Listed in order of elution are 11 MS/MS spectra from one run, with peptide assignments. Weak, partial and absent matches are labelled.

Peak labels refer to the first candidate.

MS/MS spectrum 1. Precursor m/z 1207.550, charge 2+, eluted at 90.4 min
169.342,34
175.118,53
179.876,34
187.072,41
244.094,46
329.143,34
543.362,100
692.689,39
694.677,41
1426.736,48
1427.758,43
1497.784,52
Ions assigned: 175.118 [y1+] | 187.072 [internal-GE] | 244.094 [internal-GGE] | 329.143 [internal-EAAG] | 543.362 [y5+] | 1426.736 [y17+] | 1497.784 [y18+]
Call: GGGGEGDDAEAAGAGAGAGAGQADAALLR via the M+1 peak
Certainty: uncertain

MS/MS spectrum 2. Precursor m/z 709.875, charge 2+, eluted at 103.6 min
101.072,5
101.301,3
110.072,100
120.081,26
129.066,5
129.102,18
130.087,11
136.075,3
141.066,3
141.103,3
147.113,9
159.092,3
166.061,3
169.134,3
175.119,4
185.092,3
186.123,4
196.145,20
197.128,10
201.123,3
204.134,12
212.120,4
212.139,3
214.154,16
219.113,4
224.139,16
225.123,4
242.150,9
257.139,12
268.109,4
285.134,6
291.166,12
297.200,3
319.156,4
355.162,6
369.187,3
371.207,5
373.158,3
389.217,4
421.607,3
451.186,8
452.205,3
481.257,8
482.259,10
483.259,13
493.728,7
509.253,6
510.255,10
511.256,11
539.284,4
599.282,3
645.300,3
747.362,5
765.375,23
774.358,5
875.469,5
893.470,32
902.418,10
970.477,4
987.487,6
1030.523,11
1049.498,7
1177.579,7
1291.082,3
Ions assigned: 101.072 [a1+] | 110.072 [Imm-H] | 120.081 [Imm-F] | 129.102 [y1-H2O+] | 130.087 [y1-NH3+] | 147.113 [y1+] | 186.123 [y2-H2O+] | 201.123 [internal-IS] | 204.134 [y2+] | 214.154 [a2+] | 224.139 [b2-H2O+] | 225.123 [b2-NH3+] | 242.150 [b2+] | 257.139 [internal-FH-CO] | 285.134 [internal-FH] | 291.166 [y3+] | 371.207 [b3-H2O+] | 389.217 [b3+] | 509.253 [b4-NH3+] | 774.358 [b6+] | 875.469 [y8-H2O+] | 893.470 [y8+] | 902.418 [b7+] | 1030.523 [y9+]
Call: QLFHPEQLISGK plus a sodium ion in place of a proton (+21.982 Da), site not determined
Certainty: probable

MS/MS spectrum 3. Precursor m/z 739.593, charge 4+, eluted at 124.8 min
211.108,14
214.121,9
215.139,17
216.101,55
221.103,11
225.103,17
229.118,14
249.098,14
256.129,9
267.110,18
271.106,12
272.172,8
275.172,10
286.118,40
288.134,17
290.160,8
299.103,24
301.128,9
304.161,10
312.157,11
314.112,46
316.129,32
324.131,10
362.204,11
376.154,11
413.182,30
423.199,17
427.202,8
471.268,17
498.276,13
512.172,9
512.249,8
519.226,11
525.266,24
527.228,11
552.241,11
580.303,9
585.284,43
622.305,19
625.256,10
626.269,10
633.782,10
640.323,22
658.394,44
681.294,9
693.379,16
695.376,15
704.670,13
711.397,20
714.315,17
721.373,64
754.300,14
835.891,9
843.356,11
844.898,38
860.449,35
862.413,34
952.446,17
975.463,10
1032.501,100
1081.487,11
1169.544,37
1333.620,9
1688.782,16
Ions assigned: 256.129 [internal-PTG] | 288.134 [a2+] | 304.161 [y2+] | 316.129 [b2+] | 324.131 [internal-EHG] | 423.199 [internal-HGID] | 585.284 [y10++] | 658.394 [y5+] | 835.891 [y15-H2O++] | 844.898 [y15++] | 860.449 [y7+] | 975.463 [y8+] | 1032.501 [y9+] | 1169.544 [y10+] | 1688.782 [y15+]
Call: WEVVSDEHGIDPTGTYHGDSDLQLER
Certainty: probable
Chemical formula: C127H187N35O47
Intensity explained: 34%
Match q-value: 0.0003

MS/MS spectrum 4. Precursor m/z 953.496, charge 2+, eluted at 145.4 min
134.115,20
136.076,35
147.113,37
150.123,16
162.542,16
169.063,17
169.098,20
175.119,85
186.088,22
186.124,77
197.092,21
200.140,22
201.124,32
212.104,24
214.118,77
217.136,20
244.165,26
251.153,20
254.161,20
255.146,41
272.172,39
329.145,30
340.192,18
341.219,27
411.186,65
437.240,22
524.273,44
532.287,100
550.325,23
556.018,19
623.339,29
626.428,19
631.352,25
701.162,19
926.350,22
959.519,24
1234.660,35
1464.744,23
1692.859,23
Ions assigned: 136.076 [Imm-Y] | 175.119 [y1+] | 186.124 [a2+] | 197.092 [b2-NH3+] | 214.118 [b2+] | 254.161 [y2-H2O+] | 255.146 [y2-NH3+] | 272.172 [y2+] | 329.145 [b3+] | 532.287 [y4+] | 631.352 [y5+] | 1234.660 [y10+] | 1464.744 [y12+] | 1692.859 [y14+]
Call: NVDITEFQTNLVPYPR
Certainty: secure
Chemical formula: C86H132N22O27
Intensity explained: 50%
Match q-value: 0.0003

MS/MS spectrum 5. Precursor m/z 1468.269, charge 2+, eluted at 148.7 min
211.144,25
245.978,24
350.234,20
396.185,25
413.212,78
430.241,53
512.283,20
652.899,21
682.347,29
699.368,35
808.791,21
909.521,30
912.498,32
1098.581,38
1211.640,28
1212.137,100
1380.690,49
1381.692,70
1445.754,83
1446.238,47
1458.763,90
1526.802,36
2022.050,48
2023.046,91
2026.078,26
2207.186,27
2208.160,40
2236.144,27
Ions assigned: 413.212 [y4-NH3+] | 430.241 [y4+] | 682.347 [y7-NH3+] | 699.368 [y7+] | 909.521 [y9+] | 912.498 [b8+] | 1211.640 [y24++] | 1212.137 [y24++ isotope] | 1380.690 [y14+] | 1381.692 [y14+ isotope] | 1458.763 [p-NH3++] | 2022.050 [y21+] | 2023.046 [y21+ isotope]
Call: VPISDIMRPGSSLTVPGEGMPLPATPSAR via the M+2 peak
Certainty: uncertain

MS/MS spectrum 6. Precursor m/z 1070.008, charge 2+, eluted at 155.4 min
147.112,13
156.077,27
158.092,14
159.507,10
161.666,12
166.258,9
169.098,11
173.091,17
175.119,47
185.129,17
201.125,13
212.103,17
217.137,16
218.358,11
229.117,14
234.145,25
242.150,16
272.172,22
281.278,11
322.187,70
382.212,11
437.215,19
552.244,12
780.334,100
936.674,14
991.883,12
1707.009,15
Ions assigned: 158.092 [y1-NH3+] | 173.091 [b2+] | 175.119 [y1+] | 185.129 [internal-AL] | 201.125 [internal-ID-CO] | 229.117 [internal-ID] | 242.150 [internal-ALG] | 322.187 [y2+] | 437.215 [y3+] | 552.244 [y4+] | 780.334 [y6+]
Call: TALGAGFGGGGGGGLIDPMDDFR via the M+1 peak
Certainty: probable
Chemical formula: C92H140N26O31S
Intensity explained: 59%
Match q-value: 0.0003

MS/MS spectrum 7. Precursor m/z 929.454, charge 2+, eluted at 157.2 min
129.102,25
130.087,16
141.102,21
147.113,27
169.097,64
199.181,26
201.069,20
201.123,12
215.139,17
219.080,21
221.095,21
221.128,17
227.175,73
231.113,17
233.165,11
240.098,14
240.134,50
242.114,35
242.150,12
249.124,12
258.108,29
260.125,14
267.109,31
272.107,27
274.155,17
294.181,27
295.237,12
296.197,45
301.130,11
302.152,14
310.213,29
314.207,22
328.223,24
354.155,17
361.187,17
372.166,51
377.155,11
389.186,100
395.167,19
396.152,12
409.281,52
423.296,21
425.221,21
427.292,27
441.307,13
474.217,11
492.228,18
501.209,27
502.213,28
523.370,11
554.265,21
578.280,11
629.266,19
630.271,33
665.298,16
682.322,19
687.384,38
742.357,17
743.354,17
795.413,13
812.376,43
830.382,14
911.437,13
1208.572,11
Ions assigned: 129.102 [y1-H2O+] | 130.087 [y1-NH3+] | 147.113 [y1+] | 201.069 [b2-H2O+] | 219.080 [b2+] | 272.107 [b3-H2O+] | 294.181 [y2+] | 425.221 [y3+] | 502.213 [b5-H2O+] | 554.265 [y4+] | 665.298 [y5-NH3+] | 682.322 [y5+] | 795.413 [y6+] | 1208.572 [y11-NH3+]
Call: MSAT(-18.01)FIGNSTAIQEMFK
Certainty: favoured
Next best: MS(-18.01)ATFIGNSTAIQEMFK (outside chance)
The doubt is over which residue is modified.

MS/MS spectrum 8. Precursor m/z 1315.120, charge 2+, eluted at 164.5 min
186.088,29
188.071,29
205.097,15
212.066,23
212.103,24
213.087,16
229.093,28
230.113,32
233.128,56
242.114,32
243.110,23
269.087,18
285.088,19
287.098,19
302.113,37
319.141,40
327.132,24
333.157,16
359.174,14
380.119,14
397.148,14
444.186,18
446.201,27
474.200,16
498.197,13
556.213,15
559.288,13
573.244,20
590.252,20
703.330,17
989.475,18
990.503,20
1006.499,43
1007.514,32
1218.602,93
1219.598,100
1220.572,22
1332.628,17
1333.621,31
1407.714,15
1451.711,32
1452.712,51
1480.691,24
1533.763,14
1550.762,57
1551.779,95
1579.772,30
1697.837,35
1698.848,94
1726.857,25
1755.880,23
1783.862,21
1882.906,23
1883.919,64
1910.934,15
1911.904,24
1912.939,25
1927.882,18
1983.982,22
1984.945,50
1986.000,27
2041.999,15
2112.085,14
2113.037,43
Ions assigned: 205.097 [y1+] | 242.114 [b3+] | 302.113 [y2-NH3+] | 319.141 [y2+] | 444.186 [b5-H2O+] | 590.252 [b6+] | 703.330 [b7+] | 989.475 [b9-NH3+] | 1006.499 [b9+] | 1218.602 [b11+] | 1219.598 [b11+ isotope] | 1332.628 [b12+] | 1910.934 [b17+]
Call: SGPYGQIFRPDNFVFGQTGAGNNW
Certainty: probable
Chemical formula: C120H165N33O35
Intensity explained: 24%
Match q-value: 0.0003

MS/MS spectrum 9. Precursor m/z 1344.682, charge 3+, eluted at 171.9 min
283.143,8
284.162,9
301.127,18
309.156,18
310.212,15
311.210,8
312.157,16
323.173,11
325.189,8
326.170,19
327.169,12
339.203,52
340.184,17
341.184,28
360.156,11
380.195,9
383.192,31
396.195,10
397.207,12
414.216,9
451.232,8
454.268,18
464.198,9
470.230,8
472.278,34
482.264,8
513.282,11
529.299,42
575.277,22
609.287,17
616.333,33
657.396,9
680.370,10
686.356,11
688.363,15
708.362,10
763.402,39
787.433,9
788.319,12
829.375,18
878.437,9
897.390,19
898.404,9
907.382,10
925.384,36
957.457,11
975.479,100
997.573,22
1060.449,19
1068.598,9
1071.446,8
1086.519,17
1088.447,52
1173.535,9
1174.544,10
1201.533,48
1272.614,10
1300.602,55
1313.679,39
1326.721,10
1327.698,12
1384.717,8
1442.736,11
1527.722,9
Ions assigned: 310.212 [internal-LVP] | 312.157 [internal-PDV] | 326.170 [internal-VPE] | 327.169 [internal-GPAT] | 339.203 [internal-PLQ] | 340.184 [internal-PEL] | 341.184 [internal-PATA] | 360.156 [internal-PDF] | 383.192 [internal-LGPD] | 397.207 [internal-PELG] | 414.216 [internal-HYL] | 454.268 [y4-H2O+] | 472.278 [y4+] | 482.264 [internal-PDVLG] | 513.282 [internal-HYLV] | 529.299 [y5+] | 609.287 [internal-PELGPD] | 616.333 [y6+] | 763.402 [y7+] | 788.319 [b6+] | 878.437 [y8+] | 897.390 [a7+] | 907.382 [b7-H2O+] | 925.384 [b7+] | 957.457 [y9-H2O+] | 975.479 [y9+] | 1060.449 [a8+] | 1086.519 [y10-NH3+] | 1088.447 [b8+] | 1173.535 [a9+] | 1174.544 [a9+ isotope] | 1201.533 [b9+] | 1272.614 [a10+] | 1300.602 [b10+] | 1313.679 [y12+] | 1384.717 [y13+]
Call: FFDTNYHYLVPELGPDVLGPATAAGAPLQPDFSGPLDK via the M+2 peak
Certainty: probable
Chemical formula: C188H273N43O56
Intensity explained: 74%
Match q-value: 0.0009

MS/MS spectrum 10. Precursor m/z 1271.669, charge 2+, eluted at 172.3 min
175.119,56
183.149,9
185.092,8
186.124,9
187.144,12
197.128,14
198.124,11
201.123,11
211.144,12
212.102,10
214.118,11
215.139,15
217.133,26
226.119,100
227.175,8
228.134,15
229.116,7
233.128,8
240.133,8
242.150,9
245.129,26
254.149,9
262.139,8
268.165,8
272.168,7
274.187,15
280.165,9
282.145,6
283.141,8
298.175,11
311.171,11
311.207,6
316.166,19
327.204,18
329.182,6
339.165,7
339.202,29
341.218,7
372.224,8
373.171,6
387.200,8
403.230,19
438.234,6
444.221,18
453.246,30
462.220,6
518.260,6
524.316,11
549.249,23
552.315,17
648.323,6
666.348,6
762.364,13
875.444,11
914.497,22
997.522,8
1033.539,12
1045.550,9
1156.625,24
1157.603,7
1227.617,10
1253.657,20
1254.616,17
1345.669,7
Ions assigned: 254.149 [b3+] | 262.139 [y2+] | 373.171 [y3-H2O+] | 462.220 [y4+] | 549.249 [y5+] | 648.323 [y6+] | 762.364 [y7+] | 875.444 [y8+] | 1045.550 [y10+] | 1345.669 [y13+]
Call: GVPQINVIFDIDANGILNVSAEDK via the M+1 peak
Certainty: uncertain
Next best: GVPQIN(+0.98)VIFDIDANGILNVSAEDK (outside chance)
Deamidation and a 13C precursor both add about 1 Da.

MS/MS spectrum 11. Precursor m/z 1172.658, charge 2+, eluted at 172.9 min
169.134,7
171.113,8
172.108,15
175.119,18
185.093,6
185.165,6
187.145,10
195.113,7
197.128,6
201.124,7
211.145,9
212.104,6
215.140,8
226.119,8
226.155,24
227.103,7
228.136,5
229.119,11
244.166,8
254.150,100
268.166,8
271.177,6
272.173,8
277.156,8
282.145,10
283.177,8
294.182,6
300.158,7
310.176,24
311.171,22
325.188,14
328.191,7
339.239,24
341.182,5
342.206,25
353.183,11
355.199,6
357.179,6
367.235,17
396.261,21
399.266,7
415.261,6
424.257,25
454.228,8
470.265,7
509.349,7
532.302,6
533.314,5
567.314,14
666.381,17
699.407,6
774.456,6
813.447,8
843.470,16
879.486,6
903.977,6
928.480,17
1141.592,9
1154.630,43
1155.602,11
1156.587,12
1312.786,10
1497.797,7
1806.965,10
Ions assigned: 171.113 [b2+] | 268.166 [b3+] | 310.176 [y2+] | 325.188 [b4+] | 396.261 [a5+] | 424.257 [b5+] | 879.486 [y7+] | 903.977 [y16++] | 1141.592 [y9+] | 1806.965 [y16+]
Call: GIPGVIPPSATLVFDVELLDYK via the M+1 peak
Certainty: probable
Chemical formula: C111H175N23O32
Intensity explained: 17%
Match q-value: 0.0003

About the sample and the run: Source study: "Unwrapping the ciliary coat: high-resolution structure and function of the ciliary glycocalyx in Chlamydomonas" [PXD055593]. Sampled organism(s): Chlamydomonas reinhardtii. Recorded for this sample: strain: M32; genotype: wild type; material: isolated cilia. The protein sample was treated with trypsin for digestion. Fragmentation by HCD; spectra measured on Q Exactive HF.